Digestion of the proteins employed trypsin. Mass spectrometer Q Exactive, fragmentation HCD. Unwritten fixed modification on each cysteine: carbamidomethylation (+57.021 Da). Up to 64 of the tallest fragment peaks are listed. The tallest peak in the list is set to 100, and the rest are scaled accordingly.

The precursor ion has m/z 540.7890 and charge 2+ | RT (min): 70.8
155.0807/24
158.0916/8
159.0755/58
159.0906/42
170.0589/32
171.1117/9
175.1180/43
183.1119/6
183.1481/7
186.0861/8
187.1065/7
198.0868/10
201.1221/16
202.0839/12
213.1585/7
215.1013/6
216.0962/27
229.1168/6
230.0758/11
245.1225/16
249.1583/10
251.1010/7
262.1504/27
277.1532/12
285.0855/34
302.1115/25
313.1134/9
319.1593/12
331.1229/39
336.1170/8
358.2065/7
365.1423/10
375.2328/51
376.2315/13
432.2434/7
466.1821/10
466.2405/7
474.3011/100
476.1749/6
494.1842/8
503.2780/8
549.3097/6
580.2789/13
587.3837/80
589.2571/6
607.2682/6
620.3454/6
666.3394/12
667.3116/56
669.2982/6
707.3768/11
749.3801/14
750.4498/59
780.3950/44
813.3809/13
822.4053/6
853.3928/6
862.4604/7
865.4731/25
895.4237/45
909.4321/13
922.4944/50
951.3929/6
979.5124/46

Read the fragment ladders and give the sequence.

The precursor at m/z 540.7890 with charge 2+ has a neutral mass of 1079.563 Da.

The y series goes from the C-terminus, and its starting value is water plus a proton (19.018):
y1 175.1180: +156.1002 = R
y2 262.1504: +87.0324 = S
y3 375.2328: +113.0824 = L/I
y4 474.3011: +99.0683 = V
y5 587.3837: +113.0826 = L/I
y6 750.4498: +163.0661 = Y
y7 865.4731: +115.0233 = D
y8 922.4944: +57.0213 = G
y9 979.5124: +57.0180 = G
From the last y ion up to MH+: 101.06 = T

Stepping through the b ions from the N-terminus, beginning from a proton (1.007):
b2 159.0755: +158.0682 = a gap that could be A + S, or G + T
b3 216.0962: +57.0207 = G
b4 331.1229: +115.0267 = D
b5 494.1842: +163.0613 = Y
b6 607.2682: +113.0840 = L/I

Calculated mass 1079.561 Da; matched peptide TGGDYLVISR. Note that the steps do not separate L from I.

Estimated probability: 99%
Interpreted peaks: [(158.0916, "y1-NH3"), (159.0755, "b2"), (175.1180, "y1"), (183.1119, "internal IS-H2O"), (198.0868, "b3-H2O"), (201.1221, "internal IS"), (213.1585, "internal LV"), (216.0962, "b3"), (230.0758, "internal GGD"), (245.1225, "y2-NH3"), (249.1583, "internal YL-CO"), (262.1504, "y2"), (277.1532, "internal YL"), (313.1134, "b4-H2O"), (331.1229, "b4"), (336.1170, "internal GDY"), (358.2065, "y3-NH3"), (375.2328, "y3"), (474.3011, "y4"), (476.1749, "b5-H2O"), (494.1842, "b5"), (587.3837, "y5"), (589.2571, "b6-H2O"), (607.2682, "b6"), (750.4498, "y6"), (865.4731, "y7"), (922.4944, "y8"), (979.5124, "y9")]